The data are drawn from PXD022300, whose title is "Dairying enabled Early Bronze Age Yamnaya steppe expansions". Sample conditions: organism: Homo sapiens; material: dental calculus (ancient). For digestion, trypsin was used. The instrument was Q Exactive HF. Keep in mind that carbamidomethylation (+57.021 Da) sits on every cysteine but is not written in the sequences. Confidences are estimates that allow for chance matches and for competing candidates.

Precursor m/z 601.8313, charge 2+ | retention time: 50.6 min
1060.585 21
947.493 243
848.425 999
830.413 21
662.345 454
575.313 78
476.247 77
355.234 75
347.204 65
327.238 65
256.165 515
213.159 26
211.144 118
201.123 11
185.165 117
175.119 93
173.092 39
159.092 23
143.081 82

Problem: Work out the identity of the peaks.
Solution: 175.12 y1 +R | 347.20 y3 +TA | 476.25 y4 +E | 575.31 y5 +V | 662.35 y6 +S | 848.43 y7 +W | 947.49 y8 +V | 1060.59 y9 +L | 143.08 b2 +AA | 256.17 b3 +L | 355.23 b4 +V | 830.41 y7-H2O | 327.24 a4 | 173.09 internal-TA | 185.17 internal-LV-CO | 213.16 internal-LV | 159.09 W immonium

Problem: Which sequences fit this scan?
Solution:
  AALVWSVETAR, 0.99

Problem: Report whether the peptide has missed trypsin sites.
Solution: Zero missed sites.

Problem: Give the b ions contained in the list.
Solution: b2, b3 and b4.

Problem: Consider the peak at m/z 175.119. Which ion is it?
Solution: That peak, m/z 175.119, is y1: the last residue (R), charge 1+.

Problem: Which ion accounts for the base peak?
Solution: m/z 848.425 is y7: the last 7 residues (WSVETAR), charge 1+.